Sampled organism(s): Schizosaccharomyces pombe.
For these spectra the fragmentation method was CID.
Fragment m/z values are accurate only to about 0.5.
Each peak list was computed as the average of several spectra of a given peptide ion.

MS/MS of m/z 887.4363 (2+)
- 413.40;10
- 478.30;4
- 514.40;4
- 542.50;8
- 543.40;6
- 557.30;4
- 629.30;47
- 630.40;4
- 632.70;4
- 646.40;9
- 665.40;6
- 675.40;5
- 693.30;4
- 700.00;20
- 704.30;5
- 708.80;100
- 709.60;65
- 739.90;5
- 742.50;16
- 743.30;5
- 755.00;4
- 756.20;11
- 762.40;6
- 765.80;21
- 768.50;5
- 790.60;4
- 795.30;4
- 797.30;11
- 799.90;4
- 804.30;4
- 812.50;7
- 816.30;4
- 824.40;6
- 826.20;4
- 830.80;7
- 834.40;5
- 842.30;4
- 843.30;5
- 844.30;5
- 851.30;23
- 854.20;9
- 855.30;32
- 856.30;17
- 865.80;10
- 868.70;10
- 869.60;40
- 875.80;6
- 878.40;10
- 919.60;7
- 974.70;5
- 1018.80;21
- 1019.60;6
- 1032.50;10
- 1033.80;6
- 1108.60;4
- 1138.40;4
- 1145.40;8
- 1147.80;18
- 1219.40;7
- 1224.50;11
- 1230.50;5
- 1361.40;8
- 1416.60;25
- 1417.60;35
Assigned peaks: y3 +THR at 413.40, y5 +SE at 629.30, y6 +I at 742.50, y7 +L at 855.30, y8 +Y at 1018.80, y9 +E at 1147.80, y12 +PTA at 1416.60, y12²⁺ at 708.80, y13²⁺ +I at 765.80, b7 at 756.20, b8 +Y at 919.60, b9 +L at 1032.50, b10 +I at 1145.40, y12-H2O²⁺ at 700.00, prec-H2O²⁺ at 878.40, y5 iso1 at 630.40, y7 iso1 at 856.30
Best hit: DEIPTAEYLISETHR (very high)
PTMs: none
Calculated mass: 1772.8581 Da
Bonds covered: 8 of 14
Stretches of unproven order: D1-E2, P4-A6, S11-E12, T13-R15